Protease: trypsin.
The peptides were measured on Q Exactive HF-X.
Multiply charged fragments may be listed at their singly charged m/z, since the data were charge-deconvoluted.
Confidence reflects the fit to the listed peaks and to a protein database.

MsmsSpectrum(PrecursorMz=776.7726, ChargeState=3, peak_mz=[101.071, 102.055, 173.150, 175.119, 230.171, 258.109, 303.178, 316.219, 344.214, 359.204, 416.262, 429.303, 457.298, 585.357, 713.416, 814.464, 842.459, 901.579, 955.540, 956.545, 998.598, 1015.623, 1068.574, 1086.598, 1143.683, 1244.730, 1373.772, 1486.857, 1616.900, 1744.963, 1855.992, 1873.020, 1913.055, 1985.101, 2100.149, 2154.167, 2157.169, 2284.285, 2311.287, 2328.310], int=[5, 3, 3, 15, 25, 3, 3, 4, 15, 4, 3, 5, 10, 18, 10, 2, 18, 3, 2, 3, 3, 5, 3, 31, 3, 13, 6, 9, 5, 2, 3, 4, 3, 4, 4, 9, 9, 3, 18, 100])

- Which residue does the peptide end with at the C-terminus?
  Arginine (R).

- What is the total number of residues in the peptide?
  Length: 15 residues.

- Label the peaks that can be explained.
  101.071 (imm(Q)); 102.055 (imm(E)); 175.119 (y1); 230.171 (tag ion); 258.109 (int. QE); 303.178 (y2); 316.219 (a1); 344.214 (b1); 416.262 (y3); 429.303 (a2); 457.298 (b2); 585.357 (b3); 713.416 (b4); 814.464 (a5); 842.459 (b5); 901.579 (y5); 955.540 (b6); 956.545 (b6 13C); 998.598 (y6-NH3); 1015.623 (y6); 1143.683 (y7); 1244.730 (y8); 1373.772 (y9); 1486.857 (y10); 1913.055 (b12); 1985.101 (y14); 2328.310 (precursor)

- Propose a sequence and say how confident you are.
  (+229.16)-NLQQELETQNQK(+229.16)LQR, confident